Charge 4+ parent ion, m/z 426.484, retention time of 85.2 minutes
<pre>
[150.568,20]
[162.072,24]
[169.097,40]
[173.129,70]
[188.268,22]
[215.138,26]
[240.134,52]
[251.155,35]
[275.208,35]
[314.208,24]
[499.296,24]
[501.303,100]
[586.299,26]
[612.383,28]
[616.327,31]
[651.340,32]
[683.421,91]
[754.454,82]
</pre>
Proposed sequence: LYAHTIAGFLDPEKK
Estimated confidence: 0.90
Lower-ranked matches: none
PTMs: none
Backbone bonds with an ion: 4 of 14
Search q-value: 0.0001
Source protein: RNA polymerase II subunit A C-terminal domain phosphatase (Ctdp1, Q7TSG2)
Position in protein: 251-265
Protein's organism: Mus musculus
Neutral mass: 1701.907 Da
Order not shown by the fragments: L1-T5, I6-L10, P12-E13
Peak identities:
  275.208 y_2
  501.303 y_4
  251.155 y_4++
  616.327 y_5
  586.299 b_5

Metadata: Derived from Mus musculus. Digested with trypsin. The instrument in this experiment was Orbitrap Exploris 480; ions were fragmented by HCD.